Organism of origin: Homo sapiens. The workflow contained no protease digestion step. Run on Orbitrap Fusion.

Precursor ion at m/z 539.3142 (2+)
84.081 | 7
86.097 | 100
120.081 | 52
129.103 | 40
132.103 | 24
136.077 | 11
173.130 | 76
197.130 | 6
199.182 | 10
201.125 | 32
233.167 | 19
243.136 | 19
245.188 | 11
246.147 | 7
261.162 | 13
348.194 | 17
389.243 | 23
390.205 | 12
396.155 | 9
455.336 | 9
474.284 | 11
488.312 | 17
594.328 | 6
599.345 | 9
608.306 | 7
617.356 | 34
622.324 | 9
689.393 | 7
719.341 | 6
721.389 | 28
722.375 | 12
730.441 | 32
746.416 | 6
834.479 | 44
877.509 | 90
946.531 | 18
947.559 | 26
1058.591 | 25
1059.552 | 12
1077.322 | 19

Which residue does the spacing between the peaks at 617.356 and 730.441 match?
Gap: 113.085 | Match: leucine or isoleucine (L/I) | Residue mass: 113.084

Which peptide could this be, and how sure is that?
SLFLEVKEL
Confidence: near certain

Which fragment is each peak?
mz,ion
84.081,immonium K-NH3
86.097,immonium L/I
120.081,immonium F
132.103,y1
173.130,a2
201.125,b2
233.167,LF-CO internal
243.136,y2-H2O
261.162,LF internal
348.194,b3
389.243,y3
390.205,FLE internal
488.312,y4
599.345,y5-H2O
617.356,y5
689.393,b6
730.441,y6
877.509,y7
946.531,b8

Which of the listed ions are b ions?
b2, b3, b6 and b8.

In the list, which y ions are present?
y1, y3, y4, y5, y6 and y7.

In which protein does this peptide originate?
Peroxisomal targeting signal 1 receptor (PEX5, P50542), residues 466 to 474.